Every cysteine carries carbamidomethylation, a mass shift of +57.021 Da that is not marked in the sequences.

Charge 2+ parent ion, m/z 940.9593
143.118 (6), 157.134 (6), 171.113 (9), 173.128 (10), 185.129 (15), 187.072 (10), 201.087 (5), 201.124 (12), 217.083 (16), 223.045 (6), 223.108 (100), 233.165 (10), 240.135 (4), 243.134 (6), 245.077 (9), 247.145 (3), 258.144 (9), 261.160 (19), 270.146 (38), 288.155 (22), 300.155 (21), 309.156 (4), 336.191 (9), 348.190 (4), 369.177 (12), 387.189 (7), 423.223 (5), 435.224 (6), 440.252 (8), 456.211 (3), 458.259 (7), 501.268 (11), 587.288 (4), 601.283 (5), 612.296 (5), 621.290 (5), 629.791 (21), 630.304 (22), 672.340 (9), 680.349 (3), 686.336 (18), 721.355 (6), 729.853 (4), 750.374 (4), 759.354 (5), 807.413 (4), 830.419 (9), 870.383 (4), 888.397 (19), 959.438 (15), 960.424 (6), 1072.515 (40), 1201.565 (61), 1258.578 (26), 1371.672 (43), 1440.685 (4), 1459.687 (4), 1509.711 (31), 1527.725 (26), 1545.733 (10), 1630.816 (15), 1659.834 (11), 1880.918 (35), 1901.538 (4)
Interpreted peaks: {"223.11": "y2 +FG", "336.19": "y3 +L", "423.22": "y4 +S", "245.08": "b2 +DE", "501.27": "b4 +KK", "630.30": "b5 +E", "759.35": "b6 +E", "888.40": "b7 +E", "959.44": "b8 +A", "1072.52": "b9 +L", "1201.57": "b10 +E", "601.28": "b10++", "1258.58": "b11 +G", "629.79": "b11++", "1371.67": "b12 +L", "686.34": "b12++", "729.85": "b13++ +S", "1545.73": "b14 +S", "612.30": "b5-H2O", "870.38": "b7-H2O", "621.29": "b11-NH3++", "1440.69": "b13-H2O", "1527.73": "b14-H2O", "217.08": "a2", "1880.92": "parent", "143.12": "GL-CO internal", "157.13": "AL-CO internal", "171.11": "GL internal", "173.13": "LS-CO internal", "185.13": "AL internal", "187.07": "EG internal", "201.09": "EA internal", "201.12": "LS internal", "233.17": "LF-CO internal", "240.14": "EK-H2O internal", "243.13": "LE internal", "258.14": "EK internal", "261.16": "LF internal", "270.15": "LSS-H2O internal", "288.16": "LSS internal", "300.16": "LEG internal", "348.19": "SLF internal", "369.18": "KEE-H2O internal", "387.19": "KEE internal", "435.22": "SSLF internal"}
Peptide: DEKKEEEALEGLSSLFG
Match probability: 99%
Alternatives: nothing close
Calculated monoisotopic mass: 1879.9051 Da; Precursor mass error: -0.6 ppm; Matched intensity: 84%; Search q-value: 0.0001; From protein: Large ribosomal subunit protein P1 (rpl12p, A0A060HQZ0); Residues: 95-111; Organism: Nitrososphaera viennensis

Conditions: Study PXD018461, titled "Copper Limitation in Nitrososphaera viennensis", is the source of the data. The sample derives from Nitrososphaera viennensis EN76. Conditions of this sample: strain: EN76; material: cells; treatment: copper limitation (TETA chelator); time: 13 days; extract: TRIzol protein extract. The protein sample was treated with trypsin for digestion. Recorded on Q Exactive Plus. Where isotope peaks gave a fragment's charge, it was converted to its singly charged m/z.